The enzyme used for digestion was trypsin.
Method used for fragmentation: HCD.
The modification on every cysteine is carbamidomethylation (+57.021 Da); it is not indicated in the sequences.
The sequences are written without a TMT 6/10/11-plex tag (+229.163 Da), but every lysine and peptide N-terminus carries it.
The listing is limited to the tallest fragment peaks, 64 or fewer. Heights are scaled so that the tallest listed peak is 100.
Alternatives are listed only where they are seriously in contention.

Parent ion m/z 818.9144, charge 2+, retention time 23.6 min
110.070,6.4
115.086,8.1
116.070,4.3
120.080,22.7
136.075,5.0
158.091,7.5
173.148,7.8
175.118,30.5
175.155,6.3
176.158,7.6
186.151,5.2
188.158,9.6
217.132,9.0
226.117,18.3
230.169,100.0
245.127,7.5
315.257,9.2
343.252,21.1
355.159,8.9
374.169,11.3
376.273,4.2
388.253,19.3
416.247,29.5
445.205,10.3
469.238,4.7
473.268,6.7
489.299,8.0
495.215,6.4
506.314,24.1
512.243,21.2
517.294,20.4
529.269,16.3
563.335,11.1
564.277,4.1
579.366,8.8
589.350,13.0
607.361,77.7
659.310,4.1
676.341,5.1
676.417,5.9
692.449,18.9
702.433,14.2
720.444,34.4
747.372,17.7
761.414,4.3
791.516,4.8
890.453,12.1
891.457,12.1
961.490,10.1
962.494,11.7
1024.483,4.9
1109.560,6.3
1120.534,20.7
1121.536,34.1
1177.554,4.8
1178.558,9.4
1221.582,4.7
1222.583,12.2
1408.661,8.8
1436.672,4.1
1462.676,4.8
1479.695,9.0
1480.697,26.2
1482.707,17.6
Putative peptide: WTPFEAFPQER (prob. 0.99)
Chemical formula: C75[13C]4H110N17[15N]O20; Calculated mass: 1635.8248 Da; Precursor mass error: -6.5 ppm; Share of listed intensity explained: 45%; Bond coverage: 8 of 10; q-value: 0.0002; Order not fixed by the main ion series: P8-E10
Assignments:
110.070,6.4 n/a
115.086,8.1 n/a
116.070,4.3 n/a
120.080,22.7 F immonium
136.075,5.0 n/a
158.091,7.5 y1-NH3
173.148,7.8 n/a
175.118,30.5 y1
175.155,6.3 n/a
176.158,7.6 n/a
186.151,5.2 n/a
188.158,9.6 n/a
217.132,9.0 n/a
226.117,18.3 n/a
230.169,100.0 whole tag
245.127,7.5 n/a
315.257,9.2 n/a
343.252,21.1 n/a
355.159,8.9 internal-PQE
374.169,11.3 internal-PFE
376.273,4.2 n/a
388.253,19.3 a1
416.247,29.5 b1
445.205,10.3 internal-PFEA
469.238,4.7 n/a
473.268,6.7 n/a
489.299,8.0 a2
495.215,6.4 n/a
506.314,24.1 n/a
512.243,21.2 y8²⁺
517.294,20.4 b2
529.269,16.3 y4
563.335,11.1 n/a
564.277,4.1 n/a
579.366,8.8 n/a
589.350,13.0 n/a
607.361,77.7 n/a
659.310,4.1 y5-NH3
676.341,5.1 y5
676.417,5.9 n/a
692.449,18.9 n/a
702.433,14.2 n/a
720.444,34.4 n/a
747.372,17.7 y6
761.414,4.3 b4
791.516,4.8 n/a
890.453,12.1 b5
891.457,12.1 b5 13C
961.490,10.1 b6
962.494,11.7 b6 13C
1024.483,4.9 n/a
1109.560,6.3 n/a
1120.534,20.7 y9
1121.536,34.1 n/a
1177.554,4.8 n/a
1178.558,9.4 n/a
1221.582,4.7 y10
1222.583,12.2 n/a
1408.661,8.8 n/a
1436.672,4.1 n/a
1462.676,4.8 n/a
1479.695,9.0 n/a
1480.697,26.2 n/a
1482.707,17.6 n/a